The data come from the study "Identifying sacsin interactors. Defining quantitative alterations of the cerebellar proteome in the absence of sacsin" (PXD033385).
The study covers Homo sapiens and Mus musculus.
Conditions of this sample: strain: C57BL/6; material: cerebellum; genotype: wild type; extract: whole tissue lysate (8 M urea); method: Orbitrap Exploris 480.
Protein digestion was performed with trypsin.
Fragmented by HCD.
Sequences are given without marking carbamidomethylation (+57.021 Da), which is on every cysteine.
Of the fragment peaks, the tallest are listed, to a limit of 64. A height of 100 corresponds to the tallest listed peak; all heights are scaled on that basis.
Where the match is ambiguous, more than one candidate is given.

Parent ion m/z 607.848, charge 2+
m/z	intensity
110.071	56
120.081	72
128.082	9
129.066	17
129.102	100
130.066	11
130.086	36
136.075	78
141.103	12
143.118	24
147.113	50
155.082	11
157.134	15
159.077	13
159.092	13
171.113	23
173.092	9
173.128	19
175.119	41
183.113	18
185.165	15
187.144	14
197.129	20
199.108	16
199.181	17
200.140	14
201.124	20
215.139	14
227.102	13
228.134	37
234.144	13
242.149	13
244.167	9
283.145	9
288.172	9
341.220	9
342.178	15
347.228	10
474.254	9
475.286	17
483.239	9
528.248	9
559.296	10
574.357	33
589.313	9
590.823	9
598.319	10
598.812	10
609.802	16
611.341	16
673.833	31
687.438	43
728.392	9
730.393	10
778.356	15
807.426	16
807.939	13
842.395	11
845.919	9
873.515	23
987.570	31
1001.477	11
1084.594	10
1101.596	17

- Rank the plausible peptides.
  INNWIVQLSK
Confidence in the match: 99%

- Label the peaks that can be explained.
  y1 (147.113), y2 (234.144), y3 (347.228), y4 (475.286), y5 (574.357), y6 (687.438), y7 (873.515), y8 (987.570), y9 (1101.596), b2 (228.134), b3 (342.178), b4 (528.248), y1-H2O (129.102), y1-NH3 (130.086), a2 (200.140), int(IVQ) (341.220), imm(W) (159.092)

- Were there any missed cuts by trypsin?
  Zero.

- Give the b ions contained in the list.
  b2, b3 and b4.